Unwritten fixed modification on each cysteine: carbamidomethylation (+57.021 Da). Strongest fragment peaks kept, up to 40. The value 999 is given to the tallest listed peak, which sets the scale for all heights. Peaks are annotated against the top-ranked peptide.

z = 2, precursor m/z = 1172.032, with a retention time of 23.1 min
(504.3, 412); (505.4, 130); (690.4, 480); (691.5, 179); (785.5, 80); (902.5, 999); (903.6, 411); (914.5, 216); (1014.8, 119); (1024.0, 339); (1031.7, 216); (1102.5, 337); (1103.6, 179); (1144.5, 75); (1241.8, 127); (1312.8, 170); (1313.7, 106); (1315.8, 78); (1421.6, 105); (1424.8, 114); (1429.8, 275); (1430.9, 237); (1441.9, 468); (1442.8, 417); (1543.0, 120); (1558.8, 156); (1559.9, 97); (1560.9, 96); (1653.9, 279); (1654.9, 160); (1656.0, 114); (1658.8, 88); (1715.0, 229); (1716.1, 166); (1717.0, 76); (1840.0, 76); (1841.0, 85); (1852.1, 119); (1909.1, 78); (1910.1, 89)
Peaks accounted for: 504.3 -> y4+ | 505.4 -> y4+ 13C | 690.4 -> y6+ | 691.5 -> y6+ 13C | 785.5 -> b8+ | 902.5 -> y8+ | 903.6 -> y8+ 13C | 914.5 -> b9+ | 1014.8 -> y20-H2O++ | 1024.0 -> y20++ | 1031.7 -> y9+ | 1102.5 -> y10+ | 1103.6 -> y10+ 13C | 1241.8 -> b13+ | 1312.8 -> b14+ | 1313.7 -> b14+ 13C | 1315.8 -> y12+ | 1424.8 -> b15-NH3+ | 1429.8 -> y14+ | 1430.9 -> y14+ 13C | 1441.9 -> b15+ | 1442.8 -> b15+ 13C | 1558.8 -> y15+ | 1559.9 -> y15+ 13C | 1653.9 -> b17+ | 1654.9 -> b17+ 13C | 1715.0 -> y17+ | 1716.1 -> y17+ 13C | 1840.0 -> b19+ | 1841.0 -> b19+ 13C | 1852.1 -> y18+ | 1909.1 -> y19+ | 1910.1 -> y19+ 13C
First choice: APEHGHGVEGGNVAEPDADVTER (0.99)
Chemical formula: C96H147N31O38 | Theoretical neutral mass: 2342.0523 Da | Matched intensity: 92% | Backbone bonds with an ion: 12 of 22 | Protein match: Hemopexin (HPX, A0AC11BH07)

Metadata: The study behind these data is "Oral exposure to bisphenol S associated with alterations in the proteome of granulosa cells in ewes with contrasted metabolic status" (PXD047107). This one is from Ovis aries. Proteolytic enzyme: trypsin. Instrument for these spectra: LTQ Orbitrap Velos. Low-resolution MS/MS; allow 0.5 m/z on fragment masses.